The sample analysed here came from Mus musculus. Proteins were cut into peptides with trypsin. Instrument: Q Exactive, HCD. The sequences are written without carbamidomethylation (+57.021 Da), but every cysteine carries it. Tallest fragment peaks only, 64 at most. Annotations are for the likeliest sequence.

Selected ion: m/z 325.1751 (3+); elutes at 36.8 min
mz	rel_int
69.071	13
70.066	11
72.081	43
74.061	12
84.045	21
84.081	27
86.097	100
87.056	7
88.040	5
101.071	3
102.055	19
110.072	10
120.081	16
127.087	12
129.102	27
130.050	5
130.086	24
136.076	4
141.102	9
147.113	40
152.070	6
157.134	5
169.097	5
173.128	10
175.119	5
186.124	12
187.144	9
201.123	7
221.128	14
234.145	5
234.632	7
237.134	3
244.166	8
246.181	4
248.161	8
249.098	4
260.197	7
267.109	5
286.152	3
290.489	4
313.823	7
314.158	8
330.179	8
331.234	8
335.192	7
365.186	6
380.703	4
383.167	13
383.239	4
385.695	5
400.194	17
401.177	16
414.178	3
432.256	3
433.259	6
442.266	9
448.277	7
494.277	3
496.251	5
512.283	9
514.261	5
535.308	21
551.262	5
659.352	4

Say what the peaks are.
147.113 -> y(1), 74.061 -> y(1)++, 246.181 -> y(2), 383.239 -> y(3), 512.283 -> y(4), 659.352 -> y(5), 330.179 -> y(5)++, 380.703 -> y(6)++, 129.102 -> y(1)-H2O, 130.086 -> y(1)-NH3, 494.277 -> y(4)-H2O, 87.056 -> a(1), 186.124 -> a(2), 414.178 -> int FEH, 72.081 -> imm(V), 84.045 -> imm(E-H2O), 84.081 -> imm(K-NH3), 102.055 -> imm(E), 110.072 -> imm(H), 120.081 -> imm(F)

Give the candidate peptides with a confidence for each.
NVTFEHVK - high, 99%

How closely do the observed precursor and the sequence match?
That is an error of +0.6 ppm, since the calculated m/z is 325.1749.

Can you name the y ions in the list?
y1, y2, y3, y4, y5 and y6.

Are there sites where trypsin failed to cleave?
No.

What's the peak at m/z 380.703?
That's y(6)++ at m/z 380.703, in other words the last 6 residues (TFEHVK), charge 2+.